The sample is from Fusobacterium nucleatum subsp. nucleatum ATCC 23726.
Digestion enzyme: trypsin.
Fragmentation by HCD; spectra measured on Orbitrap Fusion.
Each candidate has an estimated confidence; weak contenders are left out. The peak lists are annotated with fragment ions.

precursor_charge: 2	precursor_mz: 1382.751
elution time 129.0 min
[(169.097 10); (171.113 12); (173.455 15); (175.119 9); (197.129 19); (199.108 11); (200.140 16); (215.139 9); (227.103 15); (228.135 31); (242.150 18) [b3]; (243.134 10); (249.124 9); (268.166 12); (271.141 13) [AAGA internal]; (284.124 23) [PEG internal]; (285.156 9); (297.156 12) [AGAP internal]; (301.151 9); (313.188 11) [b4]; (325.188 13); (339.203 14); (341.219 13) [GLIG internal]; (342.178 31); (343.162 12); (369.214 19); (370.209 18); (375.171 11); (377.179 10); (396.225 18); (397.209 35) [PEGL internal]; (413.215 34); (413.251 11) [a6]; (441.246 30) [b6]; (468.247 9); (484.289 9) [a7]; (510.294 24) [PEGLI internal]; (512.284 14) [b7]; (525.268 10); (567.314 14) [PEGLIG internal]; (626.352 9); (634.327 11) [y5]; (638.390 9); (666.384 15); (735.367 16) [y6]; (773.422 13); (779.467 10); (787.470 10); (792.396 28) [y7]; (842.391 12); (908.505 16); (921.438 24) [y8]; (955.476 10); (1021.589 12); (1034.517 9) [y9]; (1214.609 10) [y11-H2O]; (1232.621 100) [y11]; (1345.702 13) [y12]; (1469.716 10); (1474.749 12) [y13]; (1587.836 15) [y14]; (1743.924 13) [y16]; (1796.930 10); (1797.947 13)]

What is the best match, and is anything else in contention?
AAVAAGAPEGLIGVIEIPTIEGTNELMK - 0.99

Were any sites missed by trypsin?
None.

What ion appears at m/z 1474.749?
You are looking at y13 at m/z 1474.749, which corresponds to the last 13 residues (EIPTIEGTNELMK), charge 1+.

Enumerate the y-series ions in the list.
y5, y6, y7, y8, y9, y11, y12, y13, y14 and y16.